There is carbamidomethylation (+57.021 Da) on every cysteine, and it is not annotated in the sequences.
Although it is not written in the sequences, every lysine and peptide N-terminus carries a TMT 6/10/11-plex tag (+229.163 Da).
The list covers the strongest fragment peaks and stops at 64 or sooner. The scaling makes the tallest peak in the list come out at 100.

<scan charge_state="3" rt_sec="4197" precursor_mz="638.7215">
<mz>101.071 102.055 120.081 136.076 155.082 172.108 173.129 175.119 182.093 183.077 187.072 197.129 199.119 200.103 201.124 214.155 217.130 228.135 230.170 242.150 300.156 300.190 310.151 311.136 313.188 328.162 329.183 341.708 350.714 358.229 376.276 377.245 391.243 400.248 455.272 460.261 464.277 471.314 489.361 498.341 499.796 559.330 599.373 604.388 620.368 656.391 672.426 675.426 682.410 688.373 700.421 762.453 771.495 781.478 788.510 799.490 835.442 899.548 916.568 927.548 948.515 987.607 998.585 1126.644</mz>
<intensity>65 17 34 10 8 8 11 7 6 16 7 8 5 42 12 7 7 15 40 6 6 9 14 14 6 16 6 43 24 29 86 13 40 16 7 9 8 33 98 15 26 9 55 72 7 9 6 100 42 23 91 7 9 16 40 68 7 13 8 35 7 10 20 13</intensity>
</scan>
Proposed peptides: {"QLQTVQAQLADLK": "high"}
Molecular formula: C79[13C]8H150N20[15N]2O25
Error: +3.9 ppm
Share of listed intensity explained: 72%
Protein's organism: Oreochromis niloticus
What each peak is: 675.43 y4+ | 489.36 y2+ | 700.42 b4+ | 376.28 y1+ | 604.39 y3+ | 799.49 b5+ | 101.07 imm Q | 599.37 b3+ | 682.41 b4-H2O+ | 200.10 int QA | 230.17 tag ion | 788.51 y5+ | 927.55 b6+ | 471.31 b2+ | 358.23 b1+ | 998.59 b7+ | 328.16 int QAQ | 781.48 b5-H2O+ | 228.14 int VQ | 1126.64 b8+ | 899.55 y6-NH3+ | 201.12 int TV | 173.13 int TV-CO | 987.61 y7+ | 771.50 a5+ | 916.57 y6+ | 172.11 int QA-CO | 187.07 int AD | 214.16 int LQ-CO | 672.43 a4+ | 242.15 int LQ | 300.16 int LAD | 329.18 int QTV | 313.19 int AQL

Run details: Sample species: Oreochromis niloticus niloticus. The sample: fraction: 5. Enzyme: trypsin. The instrument was Q Exactive, and the fragmentation method was HCD.